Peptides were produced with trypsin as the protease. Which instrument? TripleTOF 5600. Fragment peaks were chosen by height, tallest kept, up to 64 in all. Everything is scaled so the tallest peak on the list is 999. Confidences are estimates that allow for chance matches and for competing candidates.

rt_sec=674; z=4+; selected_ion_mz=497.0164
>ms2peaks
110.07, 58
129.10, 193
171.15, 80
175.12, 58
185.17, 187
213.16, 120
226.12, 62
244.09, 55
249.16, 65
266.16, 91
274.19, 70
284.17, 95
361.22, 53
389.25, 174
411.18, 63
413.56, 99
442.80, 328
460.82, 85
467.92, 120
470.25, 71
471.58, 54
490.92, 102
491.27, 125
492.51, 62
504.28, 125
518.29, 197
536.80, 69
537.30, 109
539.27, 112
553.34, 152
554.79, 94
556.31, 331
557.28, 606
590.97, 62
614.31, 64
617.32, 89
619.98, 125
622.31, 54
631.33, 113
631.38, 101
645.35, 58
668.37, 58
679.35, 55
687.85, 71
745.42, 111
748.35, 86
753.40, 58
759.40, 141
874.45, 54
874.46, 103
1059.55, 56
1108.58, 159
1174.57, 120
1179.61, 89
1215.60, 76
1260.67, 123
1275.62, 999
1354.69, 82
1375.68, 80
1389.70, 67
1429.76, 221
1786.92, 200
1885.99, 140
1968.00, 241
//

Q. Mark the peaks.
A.
175.12  y1
389.25  y3
518.29  y4
631.38  y5
745.42  y6
874.46  y7
1108.58  y9
554.79  y9²⁺
1179.61  y10
1429.76  y12
1786.92  y15
1885.99  y16
556.31  b5
1354.69  b12
171.15  a2
110.07  imm H

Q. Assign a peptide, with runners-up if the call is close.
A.
1) VVNKDIHAPHENLETLR | 0.90

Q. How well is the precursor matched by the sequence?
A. That is an error of -6.3 ppm, since the calculated m/z is 497.0195.